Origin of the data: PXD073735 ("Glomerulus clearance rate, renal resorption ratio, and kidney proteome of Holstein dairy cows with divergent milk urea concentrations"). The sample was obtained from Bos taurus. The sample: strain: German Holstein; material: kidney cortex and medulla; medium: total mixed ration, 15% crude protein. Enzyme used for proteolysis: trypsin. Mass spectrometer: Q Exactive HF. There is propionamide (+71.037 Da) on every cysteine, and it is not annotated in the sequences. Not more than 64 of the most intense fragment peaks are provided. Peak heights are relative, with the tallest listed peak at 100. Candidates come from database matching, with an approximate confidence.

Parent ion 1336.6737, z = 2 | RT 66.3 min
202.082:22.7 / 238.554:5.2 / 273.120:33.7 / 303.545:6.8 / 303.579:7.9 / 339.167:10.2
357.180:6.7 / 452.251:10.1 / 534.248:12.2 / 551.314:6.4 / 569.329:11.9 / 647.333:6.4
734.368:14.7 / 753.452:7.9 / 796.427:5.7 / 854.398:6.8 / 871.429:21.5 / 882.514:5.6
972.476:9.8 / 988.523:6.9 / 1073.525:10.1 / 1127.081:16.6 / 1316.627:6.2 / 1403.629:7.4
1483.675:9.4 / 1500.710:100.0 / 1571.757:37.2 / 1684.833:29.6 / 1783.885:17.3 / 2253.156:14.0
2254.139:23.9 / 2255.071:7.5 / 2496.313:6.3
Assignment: NSAFPTGTIVLAPSGWTTHSISNGEK, 0.99
Molecular formula: C118H182N32O39 | Error: +3.2 ppm | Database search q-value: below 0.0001 | Observed mass: 2671.333 Da
Labelled peaks: y14 (1500.71); y15 (1571.76); b3 (273.12); y16 (1684.83); b2 (202.08); y8 (871.43); y17 (1783.89); y22++ (1127.08); y7 (734.37); y22 (2253.16); y5 (534.25); PTGTIV internal (569.33); y10 (1073.53); y9 (972.48); y14-NH3 (1483.68); y8-NH3 (854.40); PTGT internal (357.18); y6 (647.33); y12 (1316.63)